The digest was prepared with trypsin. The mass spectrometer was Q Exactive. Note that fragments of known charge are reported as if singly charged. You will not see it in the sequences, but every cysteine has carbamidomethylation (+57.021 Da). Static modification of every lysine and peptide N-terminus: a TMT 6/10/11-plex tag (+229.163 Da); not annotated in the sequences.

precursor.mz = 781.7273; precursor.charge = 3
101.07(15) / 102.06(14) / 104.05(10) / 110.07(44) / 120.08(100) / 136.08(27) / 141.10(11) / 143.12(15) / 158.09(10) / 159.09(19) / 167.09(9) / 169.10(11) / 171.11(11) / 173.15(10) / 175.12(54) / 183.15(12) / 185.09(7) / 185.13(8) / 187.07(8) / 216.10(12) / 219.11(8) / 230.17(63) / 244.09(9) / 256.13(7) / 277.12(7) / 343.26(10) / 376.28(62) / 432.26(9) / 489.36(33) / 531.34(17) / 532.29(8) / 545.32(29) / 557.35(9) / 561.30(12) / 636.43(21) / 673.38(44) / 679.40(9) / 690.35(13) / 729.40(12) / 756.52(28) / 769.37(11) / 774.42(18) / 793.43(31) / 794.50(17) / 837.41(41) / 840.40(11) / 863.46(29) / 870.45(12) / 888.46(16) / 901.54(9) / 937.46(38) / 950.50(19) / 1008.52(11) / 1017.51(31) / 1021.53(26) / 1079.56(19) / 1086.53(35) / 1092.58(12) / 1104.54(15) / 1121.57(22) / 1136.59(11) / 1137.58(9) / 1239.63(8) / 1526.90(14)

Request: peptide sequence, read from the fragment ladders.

The 3+ precursor at m/z 781.7273 corresponds to a neutral mass of 2342.160 Da.

Stepping through the y ions from the C-terminus, beginning from water plus a proton (19.018):
y1 175.12: +156.10 = R
y? 432.26: +257.14 = a mass that would fit R + T
y? 561.30: +129.04 = E
y? 690.35: +129.05 = E
y? 837.41: +147.06 = F
y? 950.50: +113.09 = L/I
y? 1021.53: +71.03 = A
y? 1092.58: +71.05 = A
y? 1239.63: +147.05 = F
Intact peptide (MH+) less the final y ion: 1103.54 = an open gap

Reading the b ions from the N-terminus, with a proton (1.007) as the start:
b? 545.32: +544.31 = an open gap
b? 673.38: +128.06 = Q
b? 774.42: +101.04 = T
b? 888.46: +114.04 = N
b? 1017.51: +129.05 = E
b? 1104.54: +87.03 = S

Putting the steps together: [544.31 Da]QTNESFAALFEE[257.14 Da]R. This is not a full sequence. L is written for L/I.

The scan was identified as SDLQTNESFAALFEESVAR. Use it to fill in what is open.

544.31 Da is (tmt)-SDL, whose residues add up to 544.306.
257.14 Da is SVA, whose residues add up to 257.138.
Its calculated mass is 2342.159 Da, and the precursor gives 2342.160.

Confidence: secure, 99%
Fragment ions: imm F = 120.08, cleaved tag = 230.17, y1 = 175.12, b4 = 673.38, y7 = 837.41, b8-18 = 1086.53, b7 = 1017.51, b3 = 545.32, y9 = 1021.53, y8 = 950.50, b5 = 774.42, b6 = 888.46, imm Q = 101.07, b8 = 1104.54, imm E = 102.06, y6 = 690.35, b6-18 = 870.45, y10 = 1092.58, y5 = 561.30, y1-17 = 158.09, y4 = 432.26, y11 = 1239.63